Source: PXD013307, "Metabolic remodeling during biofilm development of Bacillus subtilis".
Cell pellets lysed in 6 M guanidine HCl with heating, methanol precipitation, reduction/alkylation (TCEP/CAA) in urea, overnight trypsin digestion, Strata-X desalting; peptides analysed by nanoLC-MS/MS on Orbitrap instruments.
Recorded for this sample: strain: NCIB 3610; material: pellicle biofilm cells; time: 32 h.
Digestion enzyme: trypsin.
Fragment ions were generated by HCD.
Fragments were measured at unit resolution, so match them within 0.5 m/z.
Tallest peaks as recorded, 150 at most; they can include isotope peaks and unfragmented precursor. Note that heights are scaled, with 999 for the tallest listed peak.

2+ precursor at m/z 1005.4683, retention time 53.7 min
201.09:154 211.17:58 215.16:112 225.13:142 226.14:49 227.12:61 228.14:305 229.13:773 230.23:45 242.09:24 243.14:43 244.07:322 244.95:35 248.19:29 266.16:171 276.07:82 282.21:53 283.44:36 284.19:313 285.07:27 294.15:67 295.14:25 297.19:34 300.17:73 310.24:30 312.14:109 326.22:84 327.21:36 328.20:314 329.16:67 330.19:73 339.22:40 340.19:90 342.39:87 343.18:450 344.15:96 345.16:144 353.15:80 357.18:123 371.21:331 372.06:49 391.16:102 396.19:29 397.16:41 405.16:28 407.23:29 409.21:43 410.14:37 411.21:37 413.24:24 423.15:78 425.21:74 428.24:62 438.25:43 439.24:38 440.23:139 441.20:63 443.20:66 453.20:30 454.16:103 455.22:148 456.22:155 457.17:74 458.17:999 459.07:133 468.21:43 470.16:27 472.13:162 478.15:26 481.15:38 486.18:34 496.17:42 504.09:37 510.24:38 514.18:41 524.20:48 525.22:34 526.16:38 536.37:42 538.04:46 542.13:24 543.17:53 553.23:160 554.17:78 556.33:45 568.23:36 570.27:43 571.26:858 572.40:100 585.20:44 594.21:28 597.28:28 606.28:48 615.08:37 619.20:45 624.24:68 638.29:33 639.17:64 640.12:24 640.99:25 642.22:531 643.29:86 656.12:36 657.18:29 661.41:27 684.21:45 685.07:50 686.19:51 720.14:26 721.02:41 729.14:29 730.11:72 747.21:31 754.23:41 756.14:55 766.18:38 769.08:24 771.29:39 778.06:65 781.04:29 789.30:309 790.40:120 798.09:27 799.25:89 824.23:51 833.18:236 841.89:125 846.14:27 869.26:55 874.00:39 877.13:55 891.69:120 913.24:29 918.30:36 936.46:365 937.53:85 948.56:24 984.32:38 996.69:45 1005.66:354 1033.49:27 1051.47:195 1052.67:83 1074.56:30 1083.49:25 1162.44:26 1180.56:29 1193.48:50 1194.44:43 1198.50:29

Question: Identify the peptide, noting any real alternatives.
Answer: IDVQDLDC[Carbamidomethyl]DFFALSSHK 99%

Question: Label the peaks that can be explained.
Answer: {"284.19": "y2", "371.21": "y3", "458.17": "y4", "642.22": "y6", "789.30": "y7", "936.46": "y8", "1051.47": "y9", "841.89": "y14^2", "891.69": "y15^2", "229.13": "b2", "328.20": "b3", "456.22": "b4", "799.25": "b7", "266.16": "y2-H2O", "353.15": "y3-H2O", "440.23": "y4-H2O", "1033.49": "y9-H2O", "211.17": "b2-H2O", "310.24": "b3-H2O", "438.25": "b4-H2O", "553.23": "b5-H2O", "201.09": "a2", "300.17": "a3", "428.24": "a4", "571.26": "y5 or b5", "372.06": "y3 M+1", "459.07": "y4 M+1", "643.29": "y6 M+1", "790.40": "y7 M+1", "937.53": "y8 M+1", "1052.67": "y9 M+1"}

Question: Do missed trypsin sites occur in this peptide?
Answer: Missed cleavages: none.